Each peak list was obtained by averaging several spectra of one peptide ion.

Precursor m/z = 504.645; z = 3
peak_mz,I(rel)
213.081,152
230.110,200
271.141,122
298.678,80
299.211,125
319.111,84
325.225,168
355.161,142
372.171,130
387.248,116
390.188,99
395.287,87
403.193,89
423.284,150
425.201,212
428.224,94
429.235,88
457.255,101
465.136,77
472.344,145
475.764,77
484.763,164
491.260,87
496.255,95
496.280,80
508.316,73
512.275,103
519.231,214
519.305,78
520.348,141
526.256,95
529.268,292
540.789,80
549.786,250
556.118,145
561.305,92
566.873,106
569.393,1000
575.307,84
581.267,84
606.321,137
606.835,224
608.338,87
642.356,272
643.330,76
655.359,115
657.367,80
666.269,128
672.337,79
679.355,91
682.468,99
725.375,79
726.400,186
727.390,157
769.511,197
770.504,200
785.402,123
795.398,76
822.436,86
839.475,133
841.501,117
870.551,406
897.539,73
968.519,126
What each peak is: y4 = 472.344, y5 +P = 569.393, y6 +L = 682.468, y7 +S = 769.511, y8 +T = 870.551, b3 +WLQ = 428.224, b4 +T = 529.268, b5 +I = 642.356, b6-H2O = 725.375, int(PILV) = 423.284
Best match: WLQTITSLPILVK
Match confidence: 99%
Modifications: none
Backbone bonds with an ion: 7 of 12
Residues the ladder does not order: W1-Q3, I10-K13

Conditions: Species of origin: Zea mays. Fragmentation was done with CID.